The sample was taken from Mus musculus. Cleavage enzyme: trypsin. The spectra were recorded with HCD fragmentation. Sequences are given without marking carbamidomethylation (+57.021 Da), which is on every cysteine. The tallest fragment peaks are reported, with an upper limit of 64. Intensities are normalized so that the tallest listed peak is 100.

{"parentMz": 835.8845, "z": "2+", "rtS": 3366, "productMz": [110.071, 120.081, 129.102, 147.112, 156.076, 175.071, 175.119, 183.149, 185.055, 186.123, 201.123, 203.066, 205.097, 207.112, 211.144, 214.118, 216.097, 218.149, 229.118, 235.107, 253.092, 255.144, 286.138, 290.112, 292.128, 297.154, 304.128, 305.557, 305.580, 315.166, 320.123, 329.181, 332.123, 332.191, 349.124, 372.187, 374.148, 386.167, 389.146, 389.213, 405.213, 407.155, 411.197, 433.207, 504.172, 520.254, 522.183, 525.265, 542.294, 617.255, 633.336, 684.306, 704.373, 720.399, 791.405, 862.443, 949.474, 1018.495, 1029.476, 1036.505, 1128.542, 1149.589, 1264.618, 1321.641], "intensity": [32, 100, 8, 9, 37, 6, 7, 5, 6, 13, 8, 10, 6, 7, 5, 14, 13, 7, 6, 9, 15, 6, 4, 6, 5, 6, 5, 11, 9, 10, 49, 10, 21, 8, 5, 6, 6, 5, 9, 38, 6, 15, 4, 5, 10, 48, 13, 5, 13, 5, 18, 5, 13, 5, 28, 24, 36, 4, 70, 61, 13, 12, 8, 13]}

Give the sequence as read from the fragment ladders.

The neutral mass is 1669.754 Da for the 2+ precursor at m/z 835.8845.

y-ion ladder, read starting at the C-terminus, from H2O plus a proton (19.018):
y1 147.112: +128.094 = K
y2 218.149: +71.037 = A
y3 332.191: +114.042 = N
y4 389.213: +57.022 = G
y5 520.254: +131.041 = M
y6 633.336: +113.082 = L/I
y7 704.373: +71.037 = A
y8 791.405: +87.032 = S
y9 862.443: +71.038 = A
y10 949.474: +87.031 = S
y11 1036.505: +87.031 = S
y12 1149.589: +113.084 = L/I
y13 1264.618: +115.029 = D
y14 1321.641: +57.023 = G
Last y -> MH+ (whole peptide): 349.12 = a stretch of undetermined residues

From a start of one proton (1.007), the b ions read from the N-terminal end:
b2 203.066: +202.059 = maybe A + M, or D + S; order not shown
b4 407.155: +204.089 = maybe F + G; order not shown
b5 522.183: +115.028 = D

The complement of y 1321.641 lies 147.06 from b 203.066: F

These steps get as far as (202.059 Da)FGDLSSASALMGNAK, leaving the gaps open. Each L may be isoleucine.

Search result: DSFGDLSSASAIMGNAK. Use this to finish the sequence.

- DS: calculated 202.059, observed 202.059
Total: 1669.762 Da calculated, 1669.754 Da from the precursor.

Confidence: 99%
Assigned peaks: y1 147.112, y2 218.149, y3 332.191, y4 389.213, y5 520.254, y6 633.336, y7 704.373, y8 791.405, y9 862.443, y10 949.474, y11 1036.505, y12 1149.589, y13 1264.618, y14 1321.641, b2 203.066, b4 407.155, b5 522.183, y1-H2O 129.102, y2-NH3 201.123, y3-NH3 315.166, y4-NH3 372.187, y11-H2O 1018.495, b2-H2O 185.055, b3-H2O 332.123, b4-H2O 389.146, b5-H2O 504.172, b6-H2O 617.255, a2 175.071, internal FG 205.097, internal SF-CO 207.112, internal DL 229.118, internal SF 235.107, internal GDL 286.138, internal SFG 292.128, internal FGD 320.123, internal MGNA 374.148, internal FGDL 433.207, Imm-F 120.081